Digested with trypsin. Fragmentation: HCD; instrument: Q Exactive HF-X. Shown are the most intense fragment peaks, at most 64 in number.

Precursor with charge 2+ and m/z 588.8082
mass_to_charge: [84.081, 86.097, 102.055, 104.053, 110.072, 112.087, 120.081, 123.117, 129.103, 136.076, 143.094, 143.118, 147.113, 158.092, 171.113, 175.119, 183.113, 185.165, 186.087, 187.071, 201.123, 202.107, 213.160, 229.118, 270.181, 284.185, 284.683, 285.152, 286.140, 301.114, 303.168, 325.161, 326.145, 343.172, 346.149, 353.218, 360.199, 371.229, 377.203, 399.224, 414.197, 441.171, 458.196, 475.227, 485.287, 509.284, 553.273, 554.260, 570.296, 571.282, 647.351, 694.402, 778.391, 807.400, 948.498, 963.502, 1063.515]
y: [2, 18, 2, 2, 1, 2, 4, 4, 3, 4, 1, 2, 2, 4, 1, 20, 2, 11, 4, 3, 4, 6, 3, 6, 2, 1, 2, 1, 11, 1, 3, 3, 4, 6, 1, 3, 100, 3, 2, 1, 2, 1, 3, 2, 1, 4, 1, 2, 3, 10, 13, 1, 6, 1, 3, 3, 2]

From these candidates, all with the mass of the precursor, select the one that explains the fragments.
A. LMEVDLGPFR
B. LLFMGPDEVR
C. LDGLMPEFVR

Best fit: C
Number of matched b and y ions: 2 for A, 2 for B and 8 for C.

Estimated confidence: 99%
Peak assignments:
y1 175.12
Imm-L/I 86.10
y5 647.35
b3 286.14
y6 778.39
b2 229.12
Imm-F 120.08
a2 201.12
y1-NH3 158.09
y8 948.50
a4 371.23
Imm-R-NH3 112.09
y9 1063.52
Imm-M 104.05
Imm-E 102.06
b4 399.22